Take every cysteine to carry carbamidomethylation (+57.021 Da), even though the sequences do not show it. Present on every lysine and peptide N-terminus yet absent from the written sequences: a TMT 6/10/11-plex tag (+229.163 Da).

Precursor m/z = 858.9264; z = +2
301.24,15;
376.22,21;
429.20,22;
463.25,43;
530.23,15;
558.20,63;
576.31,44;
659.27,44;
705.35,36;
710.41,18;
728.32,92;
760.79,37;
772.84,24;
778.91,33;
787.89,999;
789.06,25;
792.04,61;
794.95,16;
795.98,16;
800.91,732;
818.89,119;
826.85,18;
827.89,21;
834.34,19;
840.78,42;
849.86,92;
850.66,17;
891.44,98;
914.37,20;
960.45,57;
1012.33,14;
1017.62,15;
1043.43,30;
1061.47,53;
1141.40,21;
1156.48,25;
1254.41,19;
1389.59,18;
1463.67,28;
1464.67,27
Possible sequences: {"AQETS[Phospho]GEEISK": "almost certain, 98%"}
Modified residues: phosphorylation on S5
Molecular formula: C63[13C]8H120N15[15N]2O29P
Monoisotopic mass: 1715.8385 Da
Share of listed intensity explained: 27%
Bonds covered: 9 of 10
Protein: Insulin-like growth factor-binding protein 1 (IGFBP1, P08833)
Location: 190-200
Annotated peaks: {"y1": 376.22, "y2": 463.25, "y3": 576.31, "y4": 705.35, "y6": 891.44, "b1": 301.24, "b2": 429.20, "b3": 558.20, "b4": 659.27, "b7": 1012.33, "b8": 1141.40, "b9": 1254.41, "y7-H3PO4": 960.45, "y8-H3PO4": 1061.47, "b5-H3PO4": 728.32, "b7-H3PO4": 914.37, "b8-H3PO4": 1043.43, "b9-H3PO4": 1156.48, "a3": 530.23, "parent-H2O++": 849.86}

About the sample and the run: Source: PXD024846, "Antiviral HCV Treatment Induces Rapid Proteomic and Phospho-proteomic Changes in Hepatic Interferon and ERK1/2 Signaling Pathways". Sampled organism(s): Homo sapiens. Conditions of this sample: material: liver biopsy; clinical group: chronic hepatitis C virus infection; treatment: before and after direct-acting antiviral therapy mixed in TMT plex. The experiment used Orbitrap Fusion as its mass spectrometer. Low-resolution MS/MS; allow 0.5 m/z on fragment masses.